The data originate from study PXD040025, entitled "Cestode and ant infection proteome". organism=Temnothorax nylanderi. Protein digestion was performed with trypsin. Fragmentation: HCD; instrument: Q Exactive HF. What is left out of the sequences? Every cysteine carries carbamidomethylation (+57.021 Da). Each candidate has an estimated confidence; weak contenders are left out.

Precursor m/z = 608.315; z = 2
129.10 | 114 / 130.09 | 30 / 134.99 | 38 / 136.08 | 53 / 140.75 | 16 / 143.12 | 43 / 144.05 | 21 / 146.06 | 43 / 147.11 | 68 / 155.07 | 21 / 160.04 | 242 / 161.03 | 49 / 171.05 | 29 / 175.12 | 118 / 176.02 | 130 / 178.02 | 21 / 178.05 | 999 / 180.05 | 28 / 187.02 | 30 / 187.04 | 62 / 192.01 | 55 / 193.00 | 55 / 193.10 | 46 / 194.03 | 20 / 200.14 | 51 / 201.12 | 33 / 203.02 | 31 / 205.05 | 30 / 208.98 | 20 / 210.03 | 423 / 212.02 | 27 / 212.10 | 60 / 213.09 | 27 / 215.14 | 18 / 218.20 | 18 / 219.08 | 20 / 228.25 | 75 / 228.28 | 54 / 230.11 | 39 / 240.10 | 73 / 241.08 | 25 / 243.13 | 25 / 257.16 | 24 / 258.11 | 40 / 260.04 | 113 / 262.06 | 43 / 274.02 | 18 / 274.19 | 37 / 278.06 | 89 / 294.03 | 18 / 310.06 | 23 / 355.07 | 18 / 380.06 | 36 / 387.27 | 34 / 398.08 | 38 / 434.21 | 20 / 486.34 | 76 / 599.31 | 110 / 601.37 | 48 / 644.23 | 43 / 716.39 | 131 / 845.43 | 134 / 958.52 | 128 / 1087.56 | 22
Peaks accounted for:
| m/z | ion |
|---|---|
| 845.43 | y7 |
| 716.39 | y6 |
| 958.52 | y8 |
| 175.12 | y1 |
| 599.31 | precursor-H2O++ |
| 486.34 | y4 |
| 240.10 | b2-H2O |
| 601.37 | y5 |
| 258.11 | b2 |
| 230.11 | a2 |
| 274.19 | y2 |
| 387.27 | y3 |
| 241.08 | b2-NH3 |
| 257.16 | y2-NH3 |
| 1087.56 | y9 |
Proposed peptide: QELEDDVIVR
Match confidence: confident
Modifications: none | Backbone bonds with an ion: 9 of 9 | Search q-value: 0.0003 | Stretches of unproven order: none